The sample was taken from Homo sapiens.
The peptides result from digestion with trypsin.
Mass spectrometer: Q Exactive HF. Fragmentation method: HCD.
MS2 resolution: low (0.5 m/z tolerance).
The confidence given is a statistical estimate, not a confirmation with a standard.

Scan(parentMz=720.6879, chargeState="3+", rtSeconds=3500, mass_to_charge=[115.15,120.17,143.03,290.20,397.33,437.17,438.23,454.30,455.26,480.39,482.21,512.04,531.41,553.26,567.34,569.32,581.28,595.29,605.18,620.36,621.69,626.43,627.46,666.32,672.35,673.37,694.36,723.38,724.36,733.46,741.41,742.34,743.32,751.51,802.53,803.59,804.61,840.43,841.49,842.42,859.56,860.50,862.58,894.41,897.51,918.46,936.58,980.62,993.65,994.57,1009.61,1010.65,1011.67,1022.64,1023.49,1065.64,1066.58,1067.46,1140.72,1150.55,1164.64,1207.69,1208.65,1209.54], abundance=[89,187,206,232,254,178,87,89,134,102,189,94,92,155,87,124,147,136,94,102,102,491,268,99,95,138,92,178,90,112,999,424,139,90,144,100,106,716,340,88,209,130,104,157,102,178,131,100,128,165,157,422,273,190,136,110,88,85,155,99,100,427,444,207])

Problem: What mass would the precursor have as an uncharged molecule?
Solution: 2159.042 Da, found by subtracting 1.00728 from the m/z and multiplying the difference by 3.

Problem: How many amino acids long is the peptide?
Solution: A total of 19 residues.

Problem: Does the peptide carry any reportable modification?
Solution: Yes. To be listed: carbamylation on the N-terminus.

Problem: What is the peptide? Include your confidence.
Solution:
  [Carbamyl]-VFFVHEGYQGLVDGGDHIK - 90%

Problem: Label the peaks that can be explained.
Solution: a(1) = 115.15, immonium F = 120.17, b(1) = 143.03, b(2) = 290.20, y(3) = 397.33, b(3) = 437.17, b(8)^2 = 512.04, y(5) = 569.32, y(6) = 626.43, y(6) isotope = 627.46, b(18)^3 = 672.35, b(5) = 673.37, y(7)-H2O = 723.38, y(7)-H2O isotope = 724.36, y(7) = 741.41, y(7) isotope = 742.34, b(6) = 802.53, y(8) = 840.43, y(8) isotope = 841.49, b(7) = 859.56, b(7) isotope = 860.50, y(16)^2 = 862.58, a(8) = 994.57, y(18)^2 = 1009.61, y(10) = 1010.65, y(10) isotope = 1011.67, b(8) = 1022.64, b(8) isotope = 1023.49, b(9) = 1150.55, b(10) = 1207.69

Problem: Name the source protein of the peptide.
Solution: ATP-dependent 6-phosphofructokinase, muscle type (PFKM, P08237), residues 48 to 66.

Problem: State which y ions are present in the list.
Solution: y3, y5, y6, y7, y8, y10, y16 and y18.

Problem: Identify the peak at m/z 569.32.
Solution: The signal at m/z 569.32 corresponds to y(5), namely the last 5 residues (GDHIK), charge 1+.